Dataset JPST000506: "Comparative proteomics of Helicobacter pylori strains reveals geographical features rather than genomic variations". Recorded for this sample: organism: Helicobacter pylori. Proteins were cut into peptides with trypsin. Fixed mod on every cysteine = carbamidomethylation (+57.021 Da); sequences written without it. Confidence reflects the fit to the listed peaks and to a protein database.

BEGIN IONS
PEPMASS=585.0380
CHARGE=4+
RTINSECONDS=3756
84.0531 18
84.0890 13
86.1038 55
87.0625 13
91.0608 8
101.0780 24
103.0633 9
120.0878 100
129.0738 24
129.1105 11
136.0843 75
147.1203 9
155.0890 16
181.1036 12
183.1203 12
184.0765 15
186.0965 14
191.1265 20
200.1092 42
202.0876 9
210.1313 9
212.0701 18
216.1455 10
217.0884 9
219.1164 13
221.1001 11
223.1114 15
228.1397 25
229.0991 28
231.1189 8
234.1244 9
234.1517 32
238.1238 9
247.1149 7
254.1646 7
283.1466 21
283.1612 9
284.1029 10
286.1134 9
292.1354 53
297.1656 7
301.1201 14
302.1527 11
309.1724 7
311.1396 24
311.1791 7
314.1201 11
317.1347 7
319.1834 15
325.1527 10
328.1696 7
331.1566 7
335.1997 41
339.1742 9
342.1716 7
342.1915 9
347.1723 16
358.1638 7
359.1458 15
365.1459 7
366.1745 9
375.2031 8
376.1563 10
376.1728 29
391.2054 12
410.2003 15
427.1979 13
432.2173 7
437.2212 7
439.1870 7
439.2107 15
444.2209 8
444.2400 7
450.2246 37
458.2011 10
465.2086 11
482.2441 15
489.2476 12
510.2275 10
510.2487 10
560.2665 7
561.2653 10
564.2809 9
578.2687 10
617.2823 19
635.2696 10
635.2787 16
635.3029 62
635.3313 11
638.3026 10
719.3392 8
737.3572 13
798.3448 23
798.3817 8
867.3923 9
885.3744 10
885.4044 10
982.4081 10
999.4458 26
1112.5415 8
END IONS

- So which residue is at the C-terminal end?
  Lysine (K)

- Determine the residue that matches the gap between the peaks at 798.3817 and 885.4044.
  That is a gap of 87.0227, so it matches serine (S) (residue mass 87.0320).

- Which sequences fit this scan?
  GAAFYQVINNFINSYGQDTSK
Chance of being right: 99%
Could also be: nothing close

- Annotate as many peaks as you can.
  335.1997 = y3, 347.1723 = b4, 432.2173 = y4-H2O, 450.2246 = y4, 482.2441 = a5, 510.2275 = b5, 560.2665 = y5-H2O, 561.2653 = y5-NH3, 578.2687 = y5, 617.2823 = y6-H2O, 635.3029 = y6, 638.3026 = b6, 719.3392 = b7-H2O, 737.3572 = b7, 798.3817 = y7, 867.3923 = y8-H2O, 885.4044 = y8, 982.4081 = y9-NH3, 999.4458 = y9, 1112.5415 = y10

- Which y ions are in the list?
  y3, y4, y5, y6, y7, y8, y9 and y10.

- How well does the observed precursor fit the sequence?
  The computed m/z is 585.0341; the error is therefore +6.7 ppm.

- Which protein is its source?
  TonB-dependent receptor (EC547_05170, A0AB37UZX8, Helicobacter pylori), residues 670 to 690 (other genes whose proteins hold it: 39).